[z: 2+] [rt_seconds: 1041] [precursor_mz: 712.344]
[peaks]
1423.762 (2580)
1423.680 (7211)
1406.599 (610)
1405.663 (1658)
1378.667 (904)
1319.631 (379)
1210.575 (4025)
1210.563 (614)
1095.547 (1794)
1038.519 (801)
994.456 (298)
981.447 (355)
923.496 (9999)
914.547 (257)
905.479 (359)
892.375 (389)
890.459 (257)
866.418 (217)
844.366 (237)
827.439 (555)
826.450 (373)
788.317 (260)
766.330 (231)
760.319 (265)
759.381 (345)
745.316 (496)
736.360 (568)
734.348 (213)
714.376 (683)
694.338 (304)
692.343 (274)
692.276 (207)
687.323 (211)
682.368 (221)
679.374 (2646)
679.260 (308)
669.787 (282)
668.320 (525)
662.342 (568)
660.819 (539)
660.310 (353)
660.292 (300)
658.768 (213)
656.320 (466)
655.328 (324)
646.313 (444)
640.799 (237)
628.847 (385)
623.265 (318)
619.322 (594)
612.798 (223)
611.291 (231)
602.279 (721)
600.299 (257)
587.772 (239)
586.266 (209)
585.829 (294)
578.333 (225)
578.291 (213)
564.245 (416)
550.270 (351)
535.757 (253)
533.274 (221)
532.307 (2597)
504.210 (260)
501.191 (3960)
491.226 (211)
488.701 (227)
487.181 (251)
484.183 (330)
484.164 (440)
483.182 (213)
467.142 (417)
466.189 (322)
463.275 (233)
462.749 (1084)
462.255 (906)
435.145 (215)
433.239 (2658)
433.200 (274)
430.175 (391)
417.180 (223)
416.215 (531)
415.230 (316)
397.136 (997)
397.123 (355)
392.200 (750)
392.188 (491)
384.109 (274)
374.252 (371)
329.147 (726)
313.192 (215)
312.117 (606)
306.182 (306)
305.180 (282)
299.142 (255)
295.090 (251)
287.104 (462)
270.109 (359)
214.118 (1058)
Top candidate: NVDGDPFFVQSAK
Probability correct: 99%
Modified residues: none; Theoretical neutral mass: 1422.6779 Da; Cleavages seen: 10 of 12; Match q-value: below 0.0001; Source protein: Glutamate-1-semialdehyde 2,1-aminomutase (hemL, B2UNE3); Position in protein: 28-40; Protein's organism: Akkermansia muciniphila; Stretches of unproven order: S11-K13
Ions assigned:
- b2, 214.12
- int GDP, 270.11
- y3, 305.18
- b3-NH3, 312.12
- b3, 329.15
- y4-H2O, 415.23
- y4-NH3, 416.22
- y4, 433.24
- y8^2, 462.26
- b5-H2O, 483.18
- b5-NH3, 484.16
- b5, 501.19
- y5, 532.31
- int PFFVQ, 619.32
- y12-H2O^2, 646.31
- y12^2, 655.33
- y6-NH3, 662.34
- y6, 679.37
- b7, 745.32
- y7, 826.45
- b8, 892.38
- y8-H2O, 905.48
- y8, 923.50
- y9, 1038.52
- y10, 1095.55
- y11, 1210.58
- parent, 1423.68

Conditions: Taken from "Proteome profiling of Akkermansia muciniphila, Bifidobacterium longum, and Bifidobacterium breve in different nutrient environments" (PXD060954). Species: Akkermansia muciniphila ATCC BAA-835. For digestion, trypsin was used. MS/MS acquired on timsTOF Pro.